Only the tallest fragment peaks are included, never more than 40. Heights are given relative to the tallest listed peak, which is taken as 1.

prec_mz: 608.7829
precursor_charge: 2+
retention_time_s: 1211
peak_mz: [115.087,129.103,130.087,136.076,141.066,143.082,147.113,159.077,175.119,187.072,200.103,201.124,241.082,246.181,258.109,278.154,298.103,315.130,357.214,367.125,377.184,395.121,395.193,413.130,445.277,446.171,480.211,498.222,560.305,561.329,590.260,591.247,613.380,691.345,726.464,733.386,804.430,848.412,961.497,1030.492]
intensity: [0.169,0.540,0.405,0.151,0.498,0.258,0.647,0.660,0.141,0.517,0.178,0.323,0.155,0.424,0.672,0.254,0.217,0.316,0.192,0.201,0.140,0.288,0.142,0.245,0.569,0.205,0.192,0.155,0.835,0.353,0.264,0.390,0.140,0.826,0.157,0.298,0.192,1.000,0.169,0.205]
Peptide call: GEEN(-17.03)LMDAQVK [leaning, 75%]
Neutral mass: 1215.551 Da
Peak labels:
560.305	y5
691.345	y6
159.077	a2
147.113	y1
445.277	y4
129.103	y1-18
187.072	b2
246.181	y2
130.087	y1-17
315.130	int(DAQ)
395.121	b4-18
413.130	b4
298.103	b3-18
1030.492	y9
446.171	int(MDAQ)
804.430	y7
357.214	y3-17
200.103	int(AQ)

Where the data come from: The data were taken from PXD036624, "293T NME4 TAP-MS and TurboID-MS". The origin of the sample is Homo sapiens. The proteins were cleaved with trypsin. The instrument was Q Exactive HF, and the fragmentation method was HCD.